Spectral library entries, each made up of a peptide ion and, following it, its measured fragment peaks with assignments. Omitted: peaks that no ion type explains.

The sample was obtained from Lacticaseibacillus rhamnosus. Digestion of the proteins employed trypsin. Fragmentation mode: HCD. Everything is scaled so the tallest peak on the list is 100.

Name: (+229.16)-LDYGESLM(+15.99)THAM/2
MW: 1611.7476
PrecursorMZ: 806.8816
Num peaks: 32
110.0713 100 Imm-H
181.1083 5 internal-HA-CO
209.1031 15 internal-HA
211.1186 13 internal-TH-CO
230.1697 16 intact tag
239.1136 12 internal-TH
310.1510 7 internal-THA
315.2596 4 a1
343.2537 6 b1
358.1544 22 y3
458.2805 23 b2
459.2014 11 y4
621.3431 5 b3
678.3628 5 b4
696.8356 7 b10^2
697.3368 9 b10^2 M+1
732.3562 5 b11^2
742.3559 4 y7-CH4SO
774.8819 16 prec-CH4SO^2
775.3799 19 prec-CH4SO^2 M+1
797.8683 4 prec-H2O^2
866.4402 5 a6
876.4332 9 b6-H2O
894.4412 27 b6
979.5303 9 a7
989.5164 7 b7-H2O
1007.5245 26 b7
1090.5623 14 b8-CH4SO
1154.5616 11 b8
1191.6095 16 b9-CH4SO
1237.5964 7 b9-H2O
1255.6045 13 b9
Assignment confidence: 99%

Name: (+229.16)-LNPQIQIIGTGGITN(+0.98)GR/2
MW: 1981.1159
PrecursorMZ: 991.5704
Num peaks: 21
175.1194 30 y1
230.1703 72 intact tag
232.1406 94 y2
315.2604 24 a1
343.2549 56 b1
429.3022 12 a2
457.2980 100 b2
682.4089 20 b4
795.4949 23 b5
833.4199 31 y9
923.5560 22 b6
946.4958 27 y10
983.0554 28 prec-NH3^2
1036.6390 28 b7
1059.5844 15 y11
1149.7269 12 b8
1187.6433 25 y12
1300.7332 13 y13
1525.8389 59 y15
1639.8846 28 y16
1750.9932 27 b15
Assignment confidence: 98%

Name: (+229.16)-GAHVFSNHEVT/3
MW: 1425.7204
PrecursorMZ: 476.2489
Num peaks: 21
110.0713 100 Imm-H
120.0653 7 y1
120.0808 6 Imm-F
201.1234 6 y2-H2O
230.1700 42 intact tag
248.1472 42 b3^2
297.6814 15 b4^2
330.2339 7 a2
358.2289 26 b2
371.2155 7 b5^2
405.7259 8 b6-H2O^2
414.7317 10 b6^2
458.2146 7 y8-NH3^2
462.7477 19 b7-H2O^2
467.2936 8 a3
471.7533 20 b7^2
486.2099 7 internal-FSNH
495.2881 49 b3
540.2835 16 b8^2
594.3585 12 b4
942.4952 13 b7
Assignment confidence: 99%